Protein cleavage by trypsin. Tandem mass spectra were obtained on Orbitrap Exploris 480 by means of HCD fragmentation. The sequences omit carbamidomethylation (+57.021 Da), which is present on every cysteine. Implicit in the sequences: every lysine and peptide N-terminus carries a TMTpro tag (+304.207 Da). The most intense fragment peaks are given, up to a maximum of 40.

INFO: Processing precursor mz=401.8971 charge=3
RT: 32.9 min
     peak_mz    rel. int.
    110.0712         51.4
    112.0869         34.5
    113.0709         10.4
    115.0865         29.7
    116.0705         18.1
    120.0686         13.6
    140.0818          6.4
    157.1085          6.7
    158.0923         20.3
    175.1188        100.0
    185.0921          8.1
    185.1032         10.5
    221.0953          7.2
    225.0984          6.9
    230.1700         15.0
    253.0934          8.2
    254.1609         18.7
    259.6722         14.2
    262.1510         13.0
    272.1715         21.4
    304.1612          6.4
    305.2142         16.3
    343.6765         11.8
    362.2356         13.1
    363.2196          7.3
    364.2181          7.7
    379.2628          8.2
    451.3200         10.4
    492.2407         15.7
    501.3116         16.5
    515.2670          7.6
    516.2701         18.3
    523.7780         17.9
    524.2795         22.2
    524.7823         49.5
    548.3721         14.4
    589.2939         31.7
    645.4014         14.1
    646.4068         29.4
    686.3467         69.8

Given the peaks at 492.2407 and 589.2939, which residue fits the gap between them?
That is a gap of 97.0532, so it matches proline (P) (residue mass 97.0528).

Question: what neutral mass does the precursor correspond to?
The neutral mass is 1202.669 Da, from (m/z − 1.00728) × 3.

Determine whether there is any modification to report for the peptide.
The answer is no.

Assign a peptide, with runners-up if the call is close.
GRPPSTER - 99%

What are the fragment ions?
* 112.0869 = imm(R-NH3)
* 157.1085 = y(1)-H2O+
* 158.0923 = y(1)-NH3+
* 175.1188 = y(1)+
* 259.6722 = b(2)++
* 304.1612 = y(2)+
* 305.2142 = cleaved tag
* 343.6765 = y(6)++
* 362.2356 = b(1)+
* 492.2407 = y(4)+
* 501.3116 = b(2)-NH3+
* 589.2939 = y(5)+
* 686.3467 = y(6)+